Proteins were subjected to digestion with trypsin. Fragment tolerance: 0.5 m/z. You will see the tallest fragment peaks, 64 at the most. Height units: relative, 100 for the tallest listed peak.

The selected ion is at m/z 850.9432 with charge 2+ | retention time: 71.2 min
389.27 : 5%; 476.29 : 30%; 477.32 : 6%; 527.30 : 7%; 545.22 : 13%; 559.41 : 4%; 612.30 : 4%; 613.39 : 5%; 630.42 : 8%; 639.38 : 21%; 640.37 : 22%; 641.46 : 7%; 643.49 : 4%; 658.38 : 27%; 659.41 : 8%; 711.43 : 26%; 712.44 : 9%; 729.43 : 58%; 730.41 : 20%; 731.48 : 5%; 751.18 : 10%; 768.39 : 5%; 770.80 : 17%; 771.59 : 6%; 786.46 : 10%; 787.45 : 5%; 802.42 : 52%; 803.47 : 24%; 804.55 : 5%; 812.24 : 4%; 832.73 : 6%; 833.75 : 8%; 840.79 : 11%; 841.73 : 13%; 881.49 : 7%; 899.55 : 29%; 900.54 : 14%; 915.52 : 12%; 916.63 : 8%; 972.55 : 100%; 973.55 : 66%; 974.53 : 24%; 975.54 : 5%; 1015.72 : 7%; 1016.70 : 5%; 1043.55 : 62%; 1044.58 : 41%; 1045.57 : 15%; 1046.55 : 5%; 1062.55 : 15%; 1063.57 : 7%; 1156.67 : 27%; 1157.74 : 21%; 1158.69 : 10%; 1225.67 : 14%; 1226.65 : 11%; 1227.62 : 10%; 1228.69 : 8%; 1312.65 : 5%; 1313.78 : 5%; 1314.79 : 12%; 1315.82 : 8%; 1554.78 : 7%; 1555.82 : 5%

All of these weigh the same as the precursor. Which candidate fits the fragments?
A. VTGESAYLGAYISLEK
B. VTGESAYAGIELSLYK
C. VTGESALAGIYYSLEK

(C)
b and y ions matched to peaks: 10 for A, 6 for B and 20 for C.

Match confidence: confident, 99%
Explained peaks: 972.55: y8, 973.55: y8 13C, 1043.55: y9, 729.43: b8, 802.42: y6, 1044.58: y9 13C, 476.29: y4, 899.55: b10, 658.38: b7, 1156.67: y10, 711.43: b8-H2O, 803.47: y6 13C, 640.37: b7-H2O, 1157.74: y10 13C, 639.38: y5, 730.41: b8 13C, 1062.55: b11, 1225.67: b12, 900.54: b10 13C, 545.22: b6, 1314.79: y12, 915.52: y7, 1226.65: b12 13C, 786.46: b9, 751.18: y14 2+, 712.44: b8-H2O 13C, 1315.82: y12 13C, 630.42: a7, 916.63: y7 13C, 659.41: b7 13C, 881.49: b10-H2O, 527.30: b6-H2O, 641.46: b7-H2O 13C, 1554.78: b15, 1063.57: b11 13C, 477.32: y4 13C, 787.45: b9 13C, 1312.65: b13, 389.27: y3, 768.39: b9-H2O, 1313.78: b13 13C, 1555.82: b15 13C